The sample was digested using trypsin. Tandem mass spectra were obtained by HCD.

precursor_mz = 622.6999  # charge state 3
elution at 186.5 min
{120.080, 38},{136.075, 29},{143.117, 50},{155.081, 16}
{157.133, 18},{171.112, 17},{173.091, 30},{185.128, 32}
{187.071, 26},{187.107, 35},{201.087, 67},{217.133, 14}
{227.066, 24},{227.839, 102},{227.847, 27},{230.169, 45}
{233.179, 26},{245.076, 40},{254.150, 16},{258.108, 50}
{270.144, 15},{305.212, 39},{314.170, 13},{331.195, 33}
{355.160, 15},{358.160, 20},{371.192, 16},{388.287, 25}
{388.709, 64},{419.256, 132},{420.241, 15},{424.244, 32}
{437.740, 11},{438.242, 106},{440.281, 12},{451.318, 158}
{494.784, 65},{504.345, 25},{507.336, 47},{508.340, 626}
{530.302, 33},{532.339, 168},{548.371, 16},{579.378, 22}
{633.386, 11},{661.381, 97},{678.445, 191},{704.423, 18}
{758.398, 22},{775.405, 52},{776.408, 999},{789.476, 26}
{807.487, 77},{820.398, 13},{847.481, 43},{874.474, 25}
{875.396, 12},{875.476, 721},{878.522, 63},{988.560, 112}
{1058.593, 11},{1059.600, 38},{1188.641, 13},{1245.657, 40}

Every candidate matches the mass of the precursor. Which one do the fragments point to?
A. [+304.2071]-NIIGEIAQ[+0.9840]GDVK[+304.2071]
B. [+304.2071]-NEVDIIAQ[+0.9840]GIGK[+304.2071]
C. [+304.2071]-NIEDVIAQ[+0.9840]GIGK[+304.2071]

Answer C: [+304.2071]-NIEDVIAQ[+0.9840]GIGK[+304.2071]. Matching b and y ions: 3 for A, 11 for B and 14 for C.

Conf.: 99%
What each peak is: {"b4": 776.408, "b5": 875.476, "y2": 508.340, "y4": 678.445, "b2": 532.339, "y1": 451.318, "b1": 419.256, "b6": 988.560, "b3": 661.381, "y5": 807.487, "int AQ[+0.9840]": 201.087, "y6": 878.522, "int AQ[+0.9840]G": 258.108, "int GI-28": 143.117, "a5": 847.481, "b9": 1245.657, "int ED": 245.076, "whole tag": 305.212, "b7": 1059.600, "int IA": 185.128, "int AQ[+0.9840]-28": 173.091, "int Q[+0.9840]G": 187.071, "a2": 504.345, "int ED-18": 227.066, "b4-18": 758.398, "int IED": 358.160, "int IA-28": 157.133, "int GI": 171.112, "int IAQ[+0.9840]G": 371.192, "b8": 1188.641, "int IAQ[+0.9840]": 314.170, "a3": 633.386}